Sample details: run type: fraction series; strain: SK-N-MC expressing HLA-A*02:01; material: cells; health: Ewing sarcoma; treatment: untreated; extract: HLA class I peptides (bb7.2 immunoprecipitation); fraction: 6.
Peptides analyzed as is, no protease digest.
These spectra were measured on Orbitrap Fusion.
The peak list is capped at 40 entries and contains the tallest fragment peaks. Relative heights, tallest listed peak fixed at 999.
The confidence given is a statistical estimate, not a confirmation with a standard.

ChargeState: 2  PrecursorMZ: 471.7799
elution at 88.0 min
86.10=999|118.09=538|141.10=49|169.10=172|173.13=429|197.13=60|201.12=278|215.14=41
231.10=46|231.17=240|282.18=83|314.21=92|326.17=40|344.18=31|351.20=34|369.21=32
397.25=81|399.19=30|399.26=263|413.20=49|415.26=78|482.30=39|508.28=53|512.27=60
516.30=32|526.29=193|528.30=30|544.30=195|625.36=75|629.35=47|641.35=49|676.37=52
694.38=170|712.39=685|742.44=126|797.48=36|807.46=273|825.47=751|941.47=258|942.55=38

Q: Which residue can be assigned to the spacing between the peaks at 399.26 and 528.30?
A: Measured gap 129.04 versus residue mass 129.04: a match to glutamate (E).

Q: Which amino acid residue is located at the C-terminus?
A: Valine, symbol V.

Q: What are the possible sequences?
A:
1. SLLTEPALV, very high

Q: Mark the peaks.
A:
| m/z | ion |
|---|---|
| 86.10 | Imm-L/I |
| 118.09 | y1 |
| 141.10 | internal PA-CO |
| 169.10 | internal PA |
| 173.13 | a2 |
| 197.13 | internal LT-H2O |
| 201.12 | b2 |
| 215.14 | internal LT |
| 231.10 | internal TE |
| 231.17 | y2 |
| 282.18 | internal PAL |
| 314.21 | b3 |
| 326.17 | internal LTE-H2O |
| 344.18 | internal LTE |
| 397.25 | b4-H2O |
| 399.19 | internal TEPA |
| 399.26 | y4 |
| 415.26 | b4 |
| 516.30 | a5 |
| 526.29 | b5-H2O |
| 528.30 | y5 |
| 544.30 | b5 |
| 629.35 | y6 |
| 641.35 | b6 |
| 694.38 | b7-H2O |
| 712.39 | b7 |
| 742.44 | y7 |
| 797.48 | a8 |
| 807.46 | b8-H2O |
| 825.47 | b8 |
| 942.55 | precursor |

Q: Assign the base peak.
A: Assignment for m/z 86.10: Imm-L/I, i.e. the immonium ion of leucine or isoleucine.

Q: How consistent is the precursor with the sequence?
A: The calculated m/z comes out at 471.7790, for an error of +2.0 ppm.